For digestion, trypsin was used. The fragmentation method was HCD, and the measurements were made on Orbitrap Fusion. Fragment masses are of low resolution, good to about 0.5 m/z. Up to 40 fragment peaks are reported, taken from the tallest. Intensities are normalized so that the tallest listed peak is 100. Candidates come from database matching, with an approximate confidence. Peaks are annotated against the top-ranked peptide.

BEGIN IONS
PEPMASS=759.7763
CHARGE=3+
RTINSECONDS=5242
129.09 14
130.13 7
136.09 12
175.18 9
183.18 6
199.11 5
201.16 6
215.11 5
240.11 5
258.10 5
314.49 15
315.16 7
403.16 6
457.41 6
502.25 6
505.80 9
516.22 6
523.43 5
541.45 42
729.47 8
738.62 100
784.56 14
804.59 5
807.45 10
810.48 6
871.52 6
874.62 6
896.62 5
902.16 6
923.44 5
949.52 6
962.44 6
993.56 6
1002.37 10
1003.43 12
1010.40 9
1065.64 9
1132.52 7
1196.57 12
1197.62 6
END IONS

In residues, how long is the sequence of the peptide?
Its length is 20 residues.

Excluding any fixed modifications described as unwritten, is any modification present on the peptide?
Yes (oxidation on M1).

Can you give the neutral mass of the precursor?
The value is 2276.307 Da, the product of (m/z − 1.00728) and 3.

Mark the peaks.
175.18  y1
457.41  y8 2+
502.25  a4
505.80  y9 2+
541.45  y10 2+ or b9 2+
871.52  b7
874.62  y16 2+
993.56  y9-NH3
1010.40  y9
1065.64  y19 2+
1196.57  y11 or b10

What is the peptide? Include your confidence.
M(+15.99)LIRVEIPIDAPGIDALLRR [near certain, 99%]

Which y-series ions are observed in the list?
y1, y8, y9, y16 and y19.